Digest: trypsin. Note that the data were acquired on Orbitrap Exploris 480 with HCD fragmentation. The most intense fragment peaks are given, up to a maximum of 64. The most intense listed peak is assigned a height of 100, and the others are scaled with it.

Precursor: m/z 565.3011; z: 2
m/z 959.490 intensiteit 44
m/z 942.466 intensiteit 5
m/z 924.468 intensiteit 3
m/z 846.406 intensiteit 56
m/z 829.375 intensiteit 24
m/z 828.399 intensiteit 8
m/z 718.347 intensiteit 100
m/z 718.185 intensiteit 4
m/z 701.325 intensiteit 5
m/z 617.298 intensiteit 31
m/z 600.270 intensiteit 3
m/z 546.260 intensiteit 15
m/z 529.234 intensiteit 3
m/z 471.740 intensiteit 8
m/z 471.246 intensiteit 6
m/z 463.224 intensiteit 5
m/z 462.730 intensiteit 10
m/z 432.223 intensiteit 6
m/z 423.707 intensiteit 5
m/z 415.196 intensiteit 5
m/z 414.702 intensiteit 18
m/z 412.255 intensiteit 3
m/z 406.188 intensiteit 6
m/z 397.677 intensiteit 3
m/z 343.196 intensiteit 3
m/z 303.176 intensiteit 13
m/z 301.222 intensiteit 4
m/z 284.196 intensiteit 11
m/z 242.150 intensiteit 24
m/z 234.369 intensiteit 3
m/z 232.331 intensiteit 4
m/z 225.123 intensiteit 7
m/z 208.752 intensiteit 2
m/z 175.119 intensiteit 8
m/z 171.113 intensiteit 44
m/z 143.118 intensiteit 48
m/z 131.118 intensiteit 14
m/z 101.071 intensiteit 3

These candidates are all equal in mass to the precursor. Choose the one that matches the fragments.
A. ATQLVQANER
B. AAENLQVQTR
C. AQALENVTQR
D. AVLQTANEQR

Selected: D, AVLQTANEQR.

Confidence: almost certain
Peaks accounted for:
imm. Q	101.071
a2	143.118
b2	171.113
y1	175.119
int. LQ	242.150
b3	284.196
y2	303.176
int. LQT	343.196
b4	412.255
y7-H2O++	414.702
y3-NH3	415.196
y7++	423.707
y3	432.223
y8-H2O++	471.246
y8-NH3++	471.740
y4-NH3	529.234
y4	546.260
y5-NH3	600.270
y5	617.298
y6-NH3	701.325
y6	718.347
y7-H2O	828.399
y7-NH3	829.375
y7	846.406
y8-NH3	942.466
y8	959.490